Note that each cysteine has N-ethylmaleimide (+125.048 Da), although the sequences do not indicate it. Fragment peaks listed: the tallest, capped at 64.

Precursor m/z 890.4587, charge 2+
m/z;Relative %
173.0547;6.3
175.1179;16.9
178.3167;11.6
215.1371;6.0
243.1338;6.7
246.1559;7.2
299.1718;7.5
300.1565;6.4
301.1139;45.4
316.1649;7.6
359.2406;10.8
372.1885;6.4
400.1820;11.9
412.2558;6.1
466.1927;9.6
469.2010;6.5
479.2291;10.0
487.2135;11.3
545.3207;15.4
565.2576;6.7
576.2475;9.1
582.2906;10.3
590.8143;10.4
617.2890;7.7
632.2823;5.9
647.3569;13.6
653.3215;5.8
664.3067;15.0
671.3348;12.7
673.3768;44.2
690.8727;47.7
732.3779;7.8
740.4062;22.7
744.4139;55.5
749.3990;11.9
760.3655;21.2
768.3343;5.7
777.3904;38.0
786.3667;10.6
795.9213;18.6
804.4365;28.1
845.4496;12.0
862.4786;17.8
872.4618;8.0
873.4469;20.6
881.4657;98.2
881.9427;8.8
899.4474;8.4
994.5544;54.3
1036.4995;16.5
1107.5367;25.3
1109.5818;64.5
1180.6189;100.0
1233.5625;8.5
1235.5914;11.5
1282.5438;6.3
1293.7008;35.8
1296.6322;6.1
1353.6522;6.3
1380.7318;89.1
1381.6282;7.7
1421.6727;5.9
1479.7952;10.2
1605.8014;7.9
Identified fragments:
  175.1179 y(1) +R
  246.1559 y(2) +A
  359.2406 y(3) +L
  545.3207 y(4) +W
  673.3768 y(6) +GA
  744.4139 y(7) +A
  881.4657 y(8) +H
  994.5544 y(9) +L
  1109.5818 y(10) +D
  1180.6189 y(11) +A
  590.8143 y(11)++
  1293.7008 y(12) +L
  647.3569 y(12)++
  1380.7318 y(13) +S
  690.8727 y(13)++
  1479.7952 y(14) +V
  740.4062 y(14)++
  804.4365 y(15)++ +Q
  173.0547 b(2) +GD
  301.1139 b(3) +Q
  400.1820 b(4) +V
  487.2135 b(5) +S
  671.3348 b(7) +LA
  786.3667 b(8) +D
  899.4474 b(9) +L
  1036.4995 b(10) +H
  1107.5367 b(11) +A
  1235.5914 b(13) +GA
  1421.6727 b(14) +W
  1605.8014 b(16) +LA
  795.9213 y(15)-NH3++
  469.2010 b(5)-H2O
  582.2906 b(6)-H2O
  653.3215 b(7)-H2O
  372.1885 a(4)
  881.9427 prec-NH3++
  300.1565 internal-LAD
First choice: GDQVSLADLHAGAWLAR
Estimated confidence: 99%
Other possibilities: n/a
Share of listed intensity explained: 77%
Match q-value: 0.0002
Peptide ends: one end was not made by the enzyme
Order not fixed by the main ion series: G1-D2, G12-A13

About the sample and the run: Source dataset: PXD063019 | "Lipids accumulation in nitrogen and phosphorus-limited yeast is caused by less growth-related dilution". Species listed for the study: Yarrowia lipolytica and Rhodotorula toruloides. Recorded for this sample: strain: IFO0880; material: cells; method: label-free data-dependent acquisition, Orbitrap Fusion Lumos. The proteins were cleaved with trypsin. Peptides were fragmented with HCD.